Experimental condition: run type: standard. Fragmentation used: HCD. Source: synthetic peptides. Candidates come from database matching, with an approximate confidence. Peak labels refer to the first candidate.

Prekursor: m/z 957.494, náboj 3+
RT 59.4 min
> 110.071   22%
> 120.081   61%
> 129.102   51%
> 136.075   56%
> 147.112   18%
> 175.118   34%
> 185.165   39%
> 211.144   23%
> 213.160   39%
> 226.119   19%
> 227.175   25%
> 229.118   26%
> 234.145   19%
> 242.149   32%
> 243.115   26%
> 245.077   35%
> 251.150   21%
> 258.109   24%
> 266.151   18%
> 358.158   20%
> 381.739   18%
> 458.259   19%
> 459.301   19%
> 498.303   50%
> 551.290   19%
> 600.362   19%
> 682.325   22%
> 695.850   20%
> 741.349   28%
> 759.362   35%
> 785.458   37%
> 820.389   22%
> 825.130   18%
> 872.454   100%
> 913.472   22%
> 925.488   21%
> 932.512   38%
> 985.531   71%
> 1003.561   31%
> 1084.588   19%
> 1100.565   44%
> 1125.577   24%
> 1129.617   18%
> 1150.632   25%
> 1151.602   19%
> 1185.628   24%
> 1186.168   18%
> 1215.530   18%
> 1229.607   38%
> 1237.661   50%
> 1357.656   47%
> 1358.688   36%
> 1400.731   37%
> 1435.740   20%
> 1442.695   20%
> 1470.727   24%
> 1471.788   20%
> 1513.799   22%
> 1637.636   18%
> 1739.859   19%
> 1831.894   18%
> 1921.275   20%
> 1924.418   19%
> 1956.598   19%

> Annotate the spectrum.
y1 = 147.112; y4 = 498.303; y7 = 785.458; y8 = 932.512; y9 = 1003.561; y10 = 1150.632; y11 = 1237.661; y12 = 1400.731; y13 = 1513.799; b7 = 759.362; b8 = 872.454; b9 = 985.531; b10 = 1100.565; b11 = 1229.607; b12 = 1357.656; b13 = 1470.727; y1-18 = 129.102; y8-17^2+ = 458.259; b7-18 = 741.349; p^2+ = 1435.740; IL internal = 227.175; LD internal = 229.118; QL internal = 242.149; DE internal = 245.077; HI internal = 251.150; EQ internal = 258.109; immonium H = 110.071; immonium F = 120.081; immonium Y = 136.075

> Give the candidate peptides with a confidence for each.
DADRSLTILDEQLYSFAFSTVHITK (confidence 0.99)